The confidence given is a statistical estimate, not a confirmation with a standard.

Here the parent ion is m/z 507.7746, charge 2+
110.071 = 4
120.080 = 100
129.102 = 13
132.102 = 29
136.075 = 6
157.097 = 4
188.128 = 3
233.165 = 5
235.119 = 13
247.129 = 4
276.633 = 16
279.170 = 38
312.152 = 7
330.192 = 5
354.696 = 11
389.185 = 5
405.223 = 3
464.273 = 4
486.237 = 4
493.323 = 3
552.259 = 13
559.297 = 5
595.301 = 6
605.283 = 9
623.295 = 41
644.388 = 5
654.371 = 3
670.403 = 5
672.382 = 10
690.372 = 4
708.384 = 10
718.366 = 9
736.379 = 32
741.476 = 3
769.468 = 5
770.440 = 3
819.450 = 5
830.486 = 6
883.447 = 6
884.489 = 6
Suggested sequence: HPLGM(ox)AIFL - 0.99
Chemical formula: C48H75N11O11S
Share of listed intensity explained: 80%
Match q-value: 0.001
Neutral mass: 1013.535 Da
Order taken from the database: H1-P2, L3-G4
Peak identities: 110.071 = imm H, 120.080 = imm F, 132.102 = y1, 235.119 = b2, 276.633 = b5^2, 279.170 = y2, 312.152 = b6^2, 330.192 = b3-H2O, 389.185 = int(LGM(ox)A), 405.223 = b4, 486.237 = int(PLGM(ox)A), 552.259 = b5, 559.297 = b6-CH4SO, 595.301 = a6, 605.283 = b6-H2O, 623.295 = b6, 672.382 = b7-CH4SO, 708.384 = a7, 718.366 = b7-H2O, 736.379 = b7, 819.450 = b8-CH4SO, 883.447 = b8

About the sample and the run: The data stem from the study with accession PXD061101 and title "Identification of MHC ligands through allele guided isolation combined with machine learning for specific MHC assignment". organism=Homo sapiens. Sample conditions: strain: LP-1; material: cell line MHC class I immunopeptides; extract: sequential acetonitrile elution (mix). The experiment did not involve protease digestion of the sample. The instrument was Q Exactive, and the fragmentation method was HCD.